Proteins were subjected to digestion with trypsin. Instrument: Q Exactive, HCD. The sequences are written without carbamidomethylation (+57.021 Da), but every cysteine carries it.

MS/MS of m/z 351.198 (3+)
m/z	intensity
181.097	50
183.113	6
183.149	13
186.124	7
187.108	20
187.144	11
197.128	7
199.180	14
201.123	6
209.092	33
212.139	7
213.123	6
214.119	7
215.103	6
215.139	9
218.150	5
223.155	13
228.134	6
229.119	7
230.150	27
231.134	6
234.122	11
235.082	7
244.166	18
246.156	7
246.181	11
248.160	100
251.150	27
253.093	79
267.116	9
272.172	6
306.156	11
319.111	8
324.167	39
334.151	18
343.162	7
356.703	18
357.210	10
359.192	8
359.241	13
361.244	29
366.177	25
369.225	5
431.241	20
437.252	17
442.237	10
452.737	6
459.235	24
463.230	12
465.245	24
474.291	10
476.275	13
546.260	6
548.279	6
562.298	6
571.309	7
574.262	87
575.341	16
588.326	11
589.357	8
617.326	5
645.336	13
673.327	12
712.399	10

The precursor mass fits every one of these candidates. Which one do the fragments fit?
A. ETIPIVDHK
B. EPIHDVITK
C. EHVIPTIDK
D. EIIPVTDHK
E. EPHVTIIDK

B, namely EPIHDVITK. The b and y ion matches total 0 for A, 5 for B, 2 for C, 0 for D and 2 for E.

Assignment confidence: 0.98
Peak labels: {"248.160": "y2+", "361.244": "y3+", "575.341": "y5+", "712.399": "y6+", "356.703": "y6++", "230.150": "y2-H2O+", "231.134": "y2-NH3+", "209.092": "b2-H2O+", "459.235": "b4-H2O+", "574.262": "b5-H2O+", "673.327": "b6-H2O+", "366.177": "internal-IHD", "463.230": "internal-PIHD", "465.245": "internal-IHDV", "562.298": "internal-PIHDV"}